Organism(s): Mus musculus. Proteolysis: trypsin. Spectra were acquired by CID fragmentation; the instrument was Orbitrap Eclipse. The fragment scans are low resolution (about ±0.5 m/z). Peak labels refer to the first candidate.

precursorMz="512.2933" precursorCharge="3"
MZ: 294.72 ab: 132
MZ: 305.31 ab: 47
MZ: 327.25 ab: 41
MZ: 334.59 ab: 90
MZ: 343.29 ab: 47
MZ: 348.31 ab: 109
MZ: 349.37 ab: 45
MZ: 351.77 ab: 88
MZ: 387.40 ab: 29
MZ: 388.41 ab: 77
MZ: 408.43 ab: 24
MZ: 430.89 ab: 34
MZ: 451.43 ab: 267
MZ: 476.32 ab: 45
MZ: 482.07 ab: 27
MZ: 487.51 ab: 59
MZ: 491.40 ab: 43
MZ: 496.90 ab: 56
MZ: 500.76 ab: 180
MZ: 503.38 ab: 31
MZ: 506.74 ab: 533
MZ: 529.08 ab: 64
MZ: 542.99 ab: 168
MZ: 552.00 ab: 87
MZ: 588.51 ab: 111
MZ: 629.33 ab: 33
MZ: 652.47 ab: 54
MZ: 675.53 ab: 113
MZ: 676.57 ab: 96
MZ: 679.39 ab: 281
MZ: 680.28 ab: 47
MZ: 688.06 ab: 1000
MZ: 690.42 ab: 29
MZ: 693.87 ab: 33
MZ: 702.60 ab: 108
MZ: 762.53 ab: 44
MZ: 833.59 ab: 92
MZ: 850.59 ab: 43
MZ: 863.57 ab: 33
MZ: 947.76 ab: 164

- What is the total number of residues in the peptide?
  It has 8 residues.

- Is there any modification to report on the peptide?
  Yes. Modification entry: a TMTpro tag on the N-terminus, carbamidomethylation on C3 and a TMTpro tag on K8.

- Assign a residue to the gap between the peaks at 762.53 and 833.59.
  A gap of 71.06 fits alanine (A), residue mass 71.04.

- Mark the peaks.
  {"y1": 451.43, "y2": 588.51, "y2^2+": 294.72, "y3": 702.60, "y3^2+": 351.77, "y4^2+": 387.40, "y5^2+": 430.89, "b3": 675.53, "b4": 762.53, "b5": 833.59, "b6": 947.76, "b7^2+": 542.99, "b5-H2O^2+": 408.43, "a2": 487.51, "precursor-H2O^3+": 506.74}

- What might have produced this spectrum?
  {"[+304.2071]-PIC[+57.0215]SANHK[+304.2071]": "98%"}

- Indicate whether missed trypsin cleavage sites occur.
  None were missed.

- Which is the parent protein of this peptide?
  Beta-crystallin A1 (Cryba1, P02525), residues 98 to 105; it is shared, with other genes numbering 1.

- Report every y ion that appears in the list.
  y1, y2, y3, y4 and y5.